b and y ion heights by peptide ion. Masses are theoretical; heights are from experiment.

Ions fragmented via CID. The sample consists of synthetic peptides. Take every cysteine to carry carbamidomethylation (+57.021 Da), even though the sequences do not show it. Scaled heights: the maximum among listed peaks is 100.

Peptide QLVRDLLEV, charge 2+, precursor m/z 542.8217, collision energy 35
242.150 3 b2
247.129 10 y2
249.163 1 b4²⁺
341.218 4 b3
360.213 6 y3
363.219 2 b6²⁺
372.716 1 y6²⁺
419.761 5 b7²⁺
422.250 1 y7²⁺
473.297 2 y4
484.282 100 b8²⁺
497.319 7 b4
588.324 1 y5
612.346 1 b5
725.430 11 b6
744.425 5 y6
838.515 30 b7
843.493 8 y7
956.578 1 y8
967.557 7 b8

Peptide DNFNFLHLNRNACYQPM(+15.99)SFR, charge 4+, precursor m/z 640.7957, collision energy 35
205.113 1 y3²⁺
230.077 9 b2
278.631 1 y4²⁺
322.187 1 y2
327.157 42 y5²⁺
377.146 3 b3
391.187 1 y6²⁺
409.219 8 y3
424.548 1 b10³⁺
444.704 1 b7²⁺
462.562 1 b11³⁺
472.718 1 y7²⁺
482.552 1 y11³⁺
486.241 1 b12³⁺
491.188 1 b4
501.246 1 b8²⁺
539.584 3 b13³⁺
552.734 2 y8²⁺
556.255 5 y4
558.261 3 y13³⁺
558.267 3 b9²⁺
588.252 7 y9²⁺
593.939 14 b14³⁺
636.318 1 b10²⁺
636.625 1 b15³⁺
645.274 1 y10²⁺
653.308 100 y5
668.976 2 b16³⁺
693.339 1 b11²⁺
717.988 3 b17³⁺
723.324 6 y11²⁺
728.679 31 y17³⁺
728.858 31 b12²⁺
746.998 1 b18³⁺
751.341 2 b6
780.346 1 y12²⁺
781.366 6 y6
808.873 23 b13²⁺
836.888 2 y13²⁺
888.400 1 b7
890.405 29 b14²⁺
905.417 1 y14²⁺
944.429 1 y7
961.959 1 y15²⁺
1035.493 1 y16²⁺
1076.478 1 b17²⁺
1092.515 1 y17²⁺
1104.460 1 y8
1115.527 1 b9
1175.497 1 y9
1223.071 1 y19²⁺
1289.540 1 y10

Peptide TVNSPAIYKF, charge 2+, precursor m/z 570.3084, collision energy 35
166.086 3 y1
201.123 19 b2
294.181 30 y2
315.166 5 b3
321.186 1 y5²⁺
369.713 2 y6²⁺
402.198 7 b4
413.229 1 y7²⁺
457.245 27 y3
470.250 9 y8²⁺
487.769 11 b9²⁺
499.251 1 b5
519.785 3 y9²⁺
570.288 1 b6
570.329 1 y4
641.366 2 y5
683.372 14 b7
738.419 23 y6
825.451 19 y7
846.436 22 b8
939.493 100 y8
974.531 10 b9
1038.562 1 y9

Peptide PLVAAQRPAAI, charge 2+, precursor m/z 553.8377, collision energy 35
203.139 1 y2
211.144 45 b2
264.169 1 y5²⁺
274.176 1 y3
310.213 36 b3
363.716 1 y7²⁺
368.727 3 b7²⁺
371.229 25 y4
381.250 25 b4
399.235 1 y8²⁺
417.253 3 b8²⁺
448.769 7 y9²⁺
452.287 37 b5
452.772 37 b9²⁺
488.290 73 b10²⁺
505.311 2 y10²⁺
527.330 28 y5
580.345 12 b6
655.389 50 y6
726.426 63 y7
736.446 44 b7
797.463 100 y8
833.499 1 b8
896.531 98 y9
904.536 4 b9
975.573 3 b10
1009.615 6 y10

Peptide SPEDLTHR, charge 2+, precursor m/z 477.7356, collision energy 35
175.119 19 y1
185.092 11 b2
263.658 1 y4²⁺
312.178 15 y2
314.135 9 b3
321.172 4 y5²⁺
385.693 100 y6²⁺
390.680 4 b7²⁺
413.226 31 y3
429.162 14 b4
434.220 92 y7²⁺
526.310 27 y4
542.246 6 b5
641.337 46 y5
643.293 4 b6
770.379 36 y6
780.352 8 b7
867.432 1 y7

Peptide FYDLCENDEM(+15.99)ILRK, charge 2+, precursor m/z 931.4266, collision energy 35
303.214 20 y2
311.139 7 b2
416.298 18 y3
426.166 69 b3
529.382 17 y4
539.250 19 b4
582.290 10 y9²⁺
662.305 15 y10²⁺
676.417 21 y5
699.281 13 b5
718.847 93 y11²⁺
776.361 75 y12²⁺
805.460 100 y6
828.323 23 b6
857.892 25 y13²⁺
858.374 36 b13²⁺
920.487 20 y7
942.366 9 b7
1034.530 55 y8
1057.393 60 b8
1163.573 56 y9
1186.436 10 b9
1323.603 64 y10
1333.471 9 b10
1436.687 4 y11
1446.555 6 b11
1551.714 13 y12
1559.639 9 b12
1714.777 2 y13
1715.740 6 b13

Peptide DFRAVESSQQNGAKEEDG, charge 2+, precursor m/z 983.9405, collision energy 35
320.109 1 y3
419.204 4 b3
449.151 1 y4
474.207 3 y9²⁺
490.241 4 b4
538.236 1 y10²⁺
577.246 13 y5
581.752 1 y11²⁺
589.309 12 b5
625.268 1 y12²⁺
648.284 4 y6
660.302 3 b12²⁺
689.789 1 y13²⁺
695.821 2 b13²⁺
705.305 9 y7
718.352 25 b6
739.324 2 y14²⁺
759.868 2 b14²⁺
805.384 8 b7
819.348 10 y8
824.390 27 b15²⁺
852.893 6 y16²⁺
888.911 47 b16²⁺
892.416 8 b8
926.427 100 y17²⁺
946.424 74 b17²⁺
947.406 44 y9
1020.474 14 b9
1075.465 1 y10
1148.533 18 b10
1162.497 6 y11
1249.529 16 y12
1262.576 15 b11
1319.597 6 b12
1378.572 6 y13
1390.635 28 b13
1477.640 1 y14
1518.729 4 b14
1548.677 3 y15
1647.772 1 b15

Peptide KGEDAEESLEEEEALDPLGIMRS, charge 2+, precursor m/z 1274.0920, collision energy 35
393.191 1 y3
430.193 2 b4
501.230 1 b5
506.276 1 y4
563.297 2 y5
601.316 1 y11²⁺
609.262 1 b11²⁺
630.273 2 b6
676.381 1 y6
730.359 1 y13²⁺
738.305 1 b13²⁺
759.316 3 b7
773.434 100 y7
773.823 100 b14²⁺
830.365 1 b15²⁺
846.348 1 b8
851.422 1 y15²⁺
888.461 8 y8
936.405 1 b17²⁺
959.432 3 b9
959.459 3 y17²⁺
1001.545 3 y9
1021.458 1 b19²⁺
1023.980 1 y18²⁺
1059.499 1 y19²⁺
1072.582 8 y10
1088.474 5 b10
1143.520 1 b21²⁺
1181.534 1 y21²⁺
1201.625 5 y11
1217.517 4 b11
1221.571 6 b22²⁺
1330.667 5 y12
1346.559 4 b12
1459.710 6 y13
1475.602 5 b13
1546.639 3 b14
1588.752 5 y14
1659.723 7 b15
1701.836 2 y15
1774.750 47 b16
1788.868 5 y16
1871.803 1 b17
1917.911 3 y17
1984.887 1 b18

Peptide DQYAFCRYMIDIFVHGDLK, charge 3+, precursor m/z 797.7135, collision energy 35
244.093 4 b2
260.197 10 y2
285.156 1 y5²⁺
334.690 1 y6²⁺
375.224 1 y3
407.156 4 b3
408.224 2 y7²⁺
432.245 4 y4
464.766 4 y8²⁺
471.200 1 b7²⁺
478.193 3 b4
522.280 3 y9²⁺
552.732 3 b8²⁺
569.304 10 y5
578.822 3 y10²⁺
618.252 6 b9²⁺
625.262 1 b5
644.342 2 y11²⁺
668.373 12 y6
674.794 6 b10²⁺
732.308 14 b11²⁺
785.292 1 b6
788.850 5 b12²⁺
803.924 1 y13²⁺
815.441 18 y7
862.384 3 b13²⁺
883.939 8 y14²⁺
911.918 2 b14²⁺
928.525 7 y8
941.393 2 b7
957.474 20 y15²⁺
992.992 28 y16²⁺
1008.958 6 b16²⁺
1043.552 17 y9
1066.472 100 b17²⁺
1074.524 38 y17²⁺
1104.457 4 b8
1138.553 1 y18²⁺
1156.636 6 y10
1235.497 6 b9
1287.677 1 y11
1348.581 3 b10
1450.740 1 y12
1463.608 5 b11
1576.692 2 b12
1723.761 1 b13
1822.829 1 b14
1913.940 1 y15

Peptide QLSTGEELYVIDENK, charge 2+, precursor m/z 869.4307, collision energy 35
261.156 6 y2
329.182 3 b3
390.198 11 y3
430.230 1 b4
487.251 4 b5
497.266 1 y8²⁺
505.225 90 y4
616.294 4 b6
618.309 100 y5
626.309 1 y10²⁺
654.820 1 y11²⁺
705.343 10 y12²⁺
717.378 90 y6
745.336 8 b7
748.859 10 y13²⁺
805.401 14 y14²⁺
858.420 8 b8
880.441 79 y7
993.525 49 y8
1021.484 16 b9
1120.552 26 b10
1122.568 47 y9
1233.636 32 b11
1251.610 16 y10
1308.632 34 y11
1348.663 9 b12
1409.679 21 y12
1477.706 4 b13
1496.712 53 y13
1591.749 5 b14
1609.796 3 y14

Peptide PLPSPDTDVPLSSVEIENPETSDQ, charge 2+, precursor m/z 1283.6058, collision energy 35
395.229 2 b4
450.183 3 y4
492.282 1 b5
607.309 1 b6
676.278 37 y6
708.356 5 b7
790.321 66 y7
823.383 4 b8
919.364 45 y8
922.452 78 b9
1032.448 39 y9
1132.589 35 b11
1161.491 54 y10
1219.620 16 b12
1260.559 8 y11
1306.652 8 b13
1347.591 18 y12
1405.721 46 b14
1434.623 30 y13
1534.764 49 b15
1547.707 1 y14
1644.760 100 y15
1647.848 78 b16
1743.828 7 y16
1776.890 95 b17
1858.855 1 y17
1890.933 25 b18
1959.903 2 y18

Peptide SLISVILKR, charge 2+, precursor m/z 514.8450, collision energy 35
175.119 12 y1
201.123 26 b2
265.195 2 y4²⁺
303.214 10 y2
314.207 13 b3
314.729 13 y5²⁺
358.245 18 y6²⁺
401.239 10 b4
414.787 95 y7²⁺
416.298 26 y3
471.329 9 y8²⁺
500.308 11 b5
529.382 55 y4
613.392 5 b6
628.450 32 y5
715.482 100 y6
726.476 2 b7
828.567 35 y7
854.571 2 b8
941.651 1 y8

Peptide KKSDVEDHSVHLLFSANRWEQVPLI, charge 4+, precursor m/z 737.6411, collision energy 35
230.132 1 b4²⁺
245.186 4 y2
268.136 1 b7³⁺
342.239 77 y3
344.187 4 b6²⁺
344.229 4 b3
375.856 1 b10³⁺
421.542 1 b11³⁺
441.307 8 y4
459.237 2 b12³⁺
459.256 2 b4
470.230 1 b8²⁺
513.746 1 b9²⁺
520.798 1 y8²⁺
558.325 2 b5
563.280 2 b10²⁺
569.366 5 y5
574.965 2 b15³⁺
608.337 5 y15³⁺
613.338 2 y10²⁺
636.659 5 b17³⁺
641.360 5 y16³⁺
656.854 5 y11²⁺
670.370 5 y17³⁺
688.352 15 b12²⁺
688.692 15 b18³⁺
698.408 9 y6
716.057 18 y18³⁺
730.388 1 y12²⁺
744.894 2 b13²⁺
750.719 7 b19³⁺
754.399 1 y19³⁺
793.733 17 b20³⁺
797.413 3 y20³⁺
802.394 4 b7
818.428 4 b14²⁺
830.436 5 y21³⁺
843.472 2 y14²⁺
861.944 6 b15²⁺
868.778 5 y22³⁺
884.488 3 y7
897.463 4 b16²⁺
897.789 4 y23³⁺
901.793 24 b23³⁺
939.453 88 b8
939.487 88 b24³⁺
940.487 100 y24³⁺
954.484 2 b17²⁺
961.536 1 y16²⁺
1026.485 1 b9
1032.535 8 b18²⁺
1040.589 7 y8
1073.581 1 y18²⁺
1125.553 4 b10
1125.574 4 b19²⁺
1154.632 1 y9
1190.096 4 b20²⁺
1195.616 1 y20²⁺
1225.669 1 y10
1254.125 13 b21²⁺
1262.612 1 b11
1303.659 4 b22²⁺
1312.701 1 y11
1375.696 1 b12
1685.937 1 y14
1822.996 1 y15

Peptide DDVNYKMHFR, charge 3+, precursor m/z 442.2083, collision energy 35
175.119 1 y1
230.127 2 y3²⁺
231.061 11 b2
295.647 2 y4²⁺
322.187 5 y2
330.130 3 b3
359.694 5 y5²⁺
368.169 1 b6²⁺
433.689 12 b7²⁺
441.226 1 y6²⁺
459.246 6 y3
498.248 47 y7²⁺
502.219 2 b8²⁺
547.782 100 y8²⁺
575.753 1 b9²⁺
590.287 9 y4
605.295 10 y9²⁺
607.236 1 b5
718.382 2 y5
735.331 1 b6
866.371 1 b7
881.445 1 y6
995.488 1 y7